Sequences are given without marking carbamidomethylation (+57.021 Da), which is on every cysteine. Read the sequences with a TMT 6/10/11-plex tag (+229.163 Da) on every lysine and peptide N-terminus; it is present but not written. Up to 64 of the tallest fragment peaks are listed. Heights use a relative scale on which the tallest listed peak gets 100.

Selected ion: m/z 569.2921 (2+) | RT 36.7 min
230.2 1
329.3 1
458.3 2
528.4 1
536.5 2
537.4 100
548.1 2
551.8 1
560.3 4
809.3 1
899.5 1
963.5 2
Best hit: VEGATM(ox)ER
Confidence: 0.80
Alternatives: VEEQM(ox)TR, probability 0.10
Identified fragments under the best match:
230.2 1 ?
329.3 1 b1
458.3 2 b2
528.4 1 ?
536.5 2 ?
537.4 100 ?
548.1 2 ?
551.8 1 ?
560.3 4 p-18^2
809.3 1 ?
899.5 1 ?
963.5 2 b7

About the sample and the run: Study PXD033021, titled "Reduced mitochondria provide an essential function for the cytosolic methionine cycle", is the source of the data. The specimen is from Paratrimastix pyriformis. Experimental condition: material: cells; tmt channels: differential centrifugation subcellular fractions (LOPIT). Enzyme used for proteolysis: trypsin. Mass spectrometer: Orbitrap Fusion. Fragmentation method: CID. Fragment masses are of low resolution, good to about 0.5 m/z.